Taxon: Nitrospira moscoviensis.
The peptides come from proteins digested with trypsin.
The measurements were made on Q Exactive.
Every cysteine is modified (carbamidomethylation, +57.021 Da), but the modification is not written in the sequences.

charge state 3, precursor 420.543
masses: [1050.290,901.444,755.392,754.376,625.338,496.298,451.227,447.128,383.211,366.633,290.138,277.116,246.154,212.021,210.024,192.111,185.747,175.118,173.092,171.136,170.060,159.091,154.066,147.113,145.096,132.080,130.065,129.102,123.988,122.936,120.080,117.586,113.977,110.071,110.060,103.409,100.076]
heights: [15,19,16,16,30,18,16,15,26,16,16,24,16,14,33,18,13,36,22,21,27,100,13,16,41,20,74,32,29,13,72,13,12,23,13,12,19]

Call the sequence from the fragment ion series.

The 3+ precursor at m/z 420.543 corresponds to a neutral mass of 1258.607 Da.

y series | from C-terminus | start H2O + H+ (19.018):
y1 175.118: +156.100 = R
y2 246.154: +71.036 = A
y3 383.211: +137.057 = H
y4 496.298: +113.087 = L/I
y5 625.338: +129.040 = E
y6 754.376: +129.038 = E
y7 901.444: +147.068 = F
Going from the last y ion to the whole peptide (MH+): 358.17 = an unread stretch

From these steps alone: (358.17 Da)FEELHAR. Each L may be isoleucine.

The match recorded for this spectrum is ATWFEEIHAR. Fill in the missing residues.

358.17 Da is ATW, whose residues add up to 358.164.
Calculated mass 1258.609 Da; observed 1258.607 Da.

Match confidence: 99%
Fragment matches:
| m/z | ion |
|---|---|
| 110.07 | imm(H) |
| 120.08 | imm(F) |
| 145.10 | a2 |
| 159.09 | imm(W) |
| 173.09 | b2 |
| 175.12 | y1 |
| 192.11 | y3²⁺ |
| 246.15 | y2 |
| 277.12 | int. FE |
| 383.21 | y3 |
| 451.23 | y7²⁺ |
| 496.30 | y4 |
| 625.34 | y5 |
| 754.38 | y6 |
| 901.44 | y7 |